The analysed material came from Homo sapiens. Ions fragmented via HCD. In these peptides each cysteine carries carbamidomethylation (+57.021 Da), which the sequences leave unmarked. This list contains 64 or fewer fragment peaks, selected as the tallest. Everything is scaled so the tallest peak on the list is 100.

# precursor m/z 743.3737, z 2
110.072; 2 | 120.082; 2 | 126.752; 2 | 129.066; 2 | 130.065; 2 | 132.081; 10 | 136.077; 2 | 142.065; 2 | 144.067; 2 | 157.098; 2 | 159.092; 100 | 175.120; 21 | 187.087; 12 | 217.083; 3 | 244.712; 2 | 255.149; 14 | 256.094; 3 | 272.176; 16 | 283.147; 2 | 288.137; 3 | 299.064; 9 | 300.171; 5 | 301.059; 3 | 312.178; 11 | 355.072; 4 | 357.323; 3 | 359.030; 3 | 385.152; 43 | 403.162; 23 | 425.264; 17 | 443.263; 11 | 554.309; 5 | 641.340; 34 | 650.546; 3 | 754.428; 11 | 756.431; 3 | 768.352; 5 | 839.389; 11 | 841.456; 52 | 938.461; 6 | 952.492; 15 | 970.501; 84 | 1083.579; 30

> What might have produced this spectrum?
DTWIESISELHR (prob. 99%)

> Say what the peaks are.
175.120 is y1 | 312.178 is y2 | 425.264 is y3 | 554.309 is y4 | 641.340 is y5 | 754.428 is y6 | 841.456 is y7 | 970.501 is y8 | 1083.579 is y9 | 217.083 is b2 | 403.162 is b3 | 952.492 is y8-H2O | 385.152 is b3-H2O | 272.176 is int. WI-CO | 288.137 is int. TW | 300.171 is int. WI | 110.072 is H immonium | 159.092 is W immonium